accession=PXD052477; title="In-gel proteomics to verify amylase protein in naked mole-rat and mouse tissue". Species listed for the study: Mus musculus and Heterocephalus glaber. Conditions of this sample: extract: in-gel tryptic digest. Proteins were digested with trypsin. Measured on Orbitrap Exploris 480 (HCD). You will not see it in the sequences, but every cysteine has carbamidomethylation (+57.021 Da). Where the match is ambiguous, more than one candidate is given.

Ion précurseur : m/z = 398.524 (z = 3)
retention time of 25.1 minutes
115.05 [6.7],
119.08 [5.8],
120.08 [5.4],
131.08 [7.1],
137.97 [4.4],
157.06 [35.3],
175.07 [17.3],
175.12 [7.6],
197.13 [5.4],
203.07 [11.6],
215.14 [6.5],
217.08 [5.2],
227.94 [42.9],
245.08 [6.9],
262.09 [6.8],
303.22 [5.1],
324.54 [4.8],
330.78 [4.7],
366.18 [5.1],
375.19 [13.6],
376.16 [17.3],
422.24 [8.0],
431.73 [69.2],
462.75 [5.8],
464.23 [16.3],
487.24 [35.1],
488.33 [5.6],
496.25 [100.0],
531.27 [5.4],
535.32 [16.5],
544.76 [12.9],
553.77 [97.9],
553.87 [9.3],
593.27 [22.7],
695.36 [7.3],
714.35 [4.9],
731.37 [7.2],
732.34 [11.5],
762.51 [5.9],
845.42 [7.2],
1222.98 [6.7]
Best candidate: SDELREAW[Dioxidation]R - 0.90
Mods: dioxidation on W8; Cleavages seen: 7 of 8; Precursor neutral mass: 1192.550 Da; Residues the ladder does not order: A7-W8
Annotation: 175.07 = a2, 175.12 = y1, 203.07 = b2, 217.08 = internal-DE-CO, 245.08 = internal-DE, 366.18 = y5-H2O 2+, 375.19 = y5 2+, 376.16 = y2-NH3, 431.73 = y6 2+, 464.23 = y3, 487.24 = y7-H2O 2+, 496.25 = y7 2+, 544.76 = y8-H2O 2+, 553.77 = y8 2+, 593.27 = y4, 731.37 = y5-H2O, 732.34 = y5-NH3, 845.42 = y6-NH3